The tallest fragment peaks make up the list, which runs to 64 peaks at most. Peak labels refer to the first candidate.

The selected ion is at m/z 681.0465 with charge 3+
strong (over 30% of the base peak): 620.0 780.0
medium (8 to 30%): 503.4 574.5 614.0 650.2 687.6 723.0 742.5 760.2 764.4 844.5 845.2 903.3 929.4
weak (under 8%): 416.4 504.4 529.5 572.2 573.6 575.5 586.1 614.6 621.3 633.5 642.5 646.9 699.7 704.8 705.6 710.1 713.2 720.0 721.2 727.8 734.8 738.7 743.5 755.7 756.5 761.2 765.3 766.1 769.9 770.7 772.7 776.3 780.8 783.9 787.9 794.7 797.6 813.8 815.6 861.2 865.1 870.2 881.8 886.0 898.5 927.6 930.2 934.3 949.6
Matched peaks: y3 at 416.4 | y4 at 503.4 | y5 at 574.5 | y6 at 687.6 | y17^2 at 929.4 | y17^3 at 620.0 | y4 M+1 at 504.4 | y5 M+1 at 575.5
Candidate sequences: {"AIPTASKTEVDQLLASLQR": "secure, 99%"}
Modified residues: none | Elemental formula: C88H153N25O30 | Precursor error: -1.9 ppm | Bond coverage: 5 of 18 | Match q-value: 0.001 | Protein's organism: Haloferax volcanii | Measured neutral mass: 2040.118 Da

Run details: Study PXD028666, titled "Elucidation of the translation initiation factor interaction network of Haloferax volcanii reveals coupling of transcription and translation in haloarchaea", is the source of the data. Organism: Haloferax volcanii. Conditions of this sample: material: cytoplasmic extract, nickel affinity eluate; extract: His6-tag co-affinity isolation, tryptic digest. The enzyme used for digestion was trypsin. Instrument: LTQ Orbitrap Velos; fragmentation: CID. The fragment scans are low resolution (about ±0.5 m/z).